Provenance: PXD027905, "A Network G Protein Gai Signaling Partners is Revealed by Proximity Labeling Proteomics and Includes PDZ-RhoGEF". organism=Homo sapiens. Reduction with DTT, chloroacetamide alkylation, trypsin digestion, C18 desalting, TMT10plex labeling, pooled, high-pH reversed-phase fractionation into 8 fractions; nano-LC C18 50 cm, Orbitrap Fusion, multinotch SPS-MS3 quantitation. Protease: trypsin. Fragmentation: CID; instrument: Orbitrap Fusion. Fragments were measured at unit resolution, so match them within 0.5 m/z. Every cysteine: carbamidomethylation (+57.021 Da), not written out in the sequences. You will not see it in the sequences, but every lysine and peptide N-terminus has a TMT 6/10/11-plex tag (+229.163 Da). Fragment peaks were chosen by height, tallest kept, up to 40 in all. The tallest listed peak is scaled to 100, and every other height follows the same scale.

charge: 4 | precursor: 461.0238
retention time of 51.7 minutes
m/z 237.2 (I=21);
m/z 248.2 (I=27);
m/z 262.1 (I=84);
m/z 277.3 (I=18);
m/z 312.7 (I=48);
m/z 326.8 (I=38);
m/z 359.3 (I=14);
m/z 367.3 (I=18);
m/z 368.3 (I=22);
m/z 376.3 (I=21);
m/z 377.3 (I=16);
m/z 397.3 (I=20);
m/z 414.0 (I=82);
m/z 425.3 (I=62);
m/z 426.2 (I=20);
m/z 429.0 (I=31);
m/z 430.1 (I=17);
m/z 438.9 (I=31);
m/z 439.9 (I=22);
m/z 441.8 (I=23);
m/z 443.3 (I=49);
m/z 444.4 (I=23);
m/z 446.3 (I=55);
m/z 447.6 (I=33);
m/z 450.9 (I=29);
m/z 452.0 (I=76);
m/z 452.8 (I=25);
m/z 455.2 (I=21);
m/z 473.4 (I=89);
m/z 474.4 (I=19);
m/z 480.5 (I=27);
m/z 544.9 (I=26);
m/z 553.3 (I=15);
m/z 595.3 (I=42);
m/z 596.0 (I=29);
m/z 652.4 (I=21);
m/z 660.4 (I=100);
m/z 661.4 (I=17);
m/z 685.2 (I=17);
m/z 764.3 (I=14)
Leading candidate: HEGVTEKEPK
Match confidence: 99%
Mass error: -0.1 ppm | Matched intensity: 38% | Observed mass: 1840.066 Da
Labelled peaks: 237.2 (y2++); 277.3 (b3++); 326.8 (b4++); 359.3 (y1-NH3); 367.3 (b1); 368.3 (b5-H2O++); 376.3 (y1); 414.0 (b7+++); 441.8 (b6++); 473.4 (y2); 474.4 (y2 iso1); 480.5 (y4++); 544.9 (y5++); 553.3 (b3); 595.3 (y6++); 652.4 (b4); 685.2 (b8++)